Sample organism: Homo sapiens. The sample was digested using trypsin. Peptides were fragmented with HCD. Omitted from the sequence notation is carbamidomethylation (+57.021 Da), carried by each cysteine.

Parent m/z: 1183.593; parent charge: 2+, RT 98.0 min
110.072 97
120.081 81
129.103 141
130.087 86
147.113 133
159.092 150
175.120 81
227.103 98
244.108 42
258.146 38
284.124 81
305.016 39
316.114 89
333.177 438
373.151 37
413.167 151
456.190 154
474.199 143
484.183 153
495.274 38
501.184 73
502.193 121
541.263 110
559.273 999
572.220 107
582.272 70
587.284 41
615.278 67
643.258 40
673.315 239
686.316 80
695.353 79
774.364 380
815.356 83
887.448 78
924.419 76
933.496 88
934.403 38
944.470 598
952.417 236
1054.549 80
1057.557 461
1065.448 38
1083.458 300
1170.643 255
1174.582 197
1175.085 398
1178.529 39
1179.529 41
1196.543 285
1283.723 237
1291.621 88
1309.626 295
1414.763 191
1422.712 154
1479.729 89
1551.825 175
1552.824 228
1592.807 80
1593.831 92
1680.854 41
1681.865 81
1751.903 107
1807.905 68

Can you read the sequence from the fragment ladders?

Precursor neutral mass is 2365.171 Da (m/z 1183.593, charge state 2+).

y series, reading in from the C-terminus, initial value water plus a proton (19.018):
y1 147.113: +128.095 = K
y ion 333.177: +186.064 = perhaps W, or A + D, or E + G (order unknown)
y ion 559.273: +226.096 = perhaps E + P (order unknown)
y ion 673.315: +114.042 = N
y ion 774.364: +101.049 = T
y ion 887.448: +113.084 = L/I
y ion 944.470: +57.022 = G
y ion 1057.557: +113.087 = L/I
y ion 1170.643: +113.086 = L/I
y ion 1283.723: +113.080 = L/I
y ion 1414.763: +131.040 = M
y ion 1551.825: +137.062 = H
y ion 1680.854: +129.029 = E
y ion 1751.903: +71.049 = A
Last y ion to MH+: 614.28 = a gap of unknown composition

From the N-terminus, the b series, with one proton (1.007) as its origin:
b ion 316.114: +315.107 = perhaps E + W (order unknown)
b ion 502.193: +186.079 = W
b ion 615.278: +113.085 = L/I
b ion 686.316: +71.038 = A
b ion 815.356: +129.040 = E
b ion 952.417: +137.061 = H
b ion 1083.458: +131.041 = M
b ion 1196.543: +113.085 = L/I
b ion 1309.626: +113.083 = L/I
b ion 1422.712: +113.086 = L/I
b ion 1479.729: +57.017 = G
b ion 1592.807: +113.078 = L/I
b ion 1807.905: +215.098 = perhaps N + T, or Q + S (order unknown)

What the steps support is {315.107}WLAEHMLLLGLTN{226.096}{186.064}K; they leave the rest open. Each L may be isoleucine.

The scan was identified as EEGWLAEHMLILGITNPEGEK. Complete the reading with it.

315.107: EEG, 315.107 by calculation
226.096: PE, 226.095 by calculation
186.064: GE, 186.064 by calculation
Peptide mass: 2365.162 Da (calculated).

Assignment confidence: high
Fragment matches: 110.072 H immonium, 129.103 y(1)-H2O, 130.087 y(1)-NH3, 147.113 y(1), 159.092 W immonium, 227.103 int. PE, 244.108 int. GW, 258.146 y(2)-H2O, 284.124 int. PEG, 316.114 b(3), 333.177 y(3), 373.151 int. EGW, 413.167 int. PEGE, 474.199 a(4), 484.183 b(4)-H2O, 495.274 int. HMLI, 502.193 b(4), 541.263 y(5)-H2O, 559.273 y(5), 587.284 a(5), 615.278 b(5), 673.315 y(6), 686.316 b(6), 774.364 y(7), 815.356 b(7), 887.448 y(8), 924.419 a(8), 934.403 b(8)-H2O, 944.470 y(9), 952.417 b(8), 1054.549 y(19)++, 1057.557 y(10), 1065.448 b(9)-H2O, 1083.458 b(9), 1170.643 y(11), 1174.582 parent-H2O++, 1175.085 parent-NH3++, 1178.529 b(10)-H2O, 1179.529 b(10)-H2O 13C, 1196.543 b(10), 1283.723 y(12), 1291.621 b(11)-H2O, 1309.626 b(11), 1414.763 y(13), 1422.712 b(12), 1479.729 b(13), 1551.825 y(14), 1552.824 y(14) 13C, 1592.807 b(14), 1680.854 y(15), 1681.865 y(15) 13C, 1751.903 y(16), 1807.905 b(16)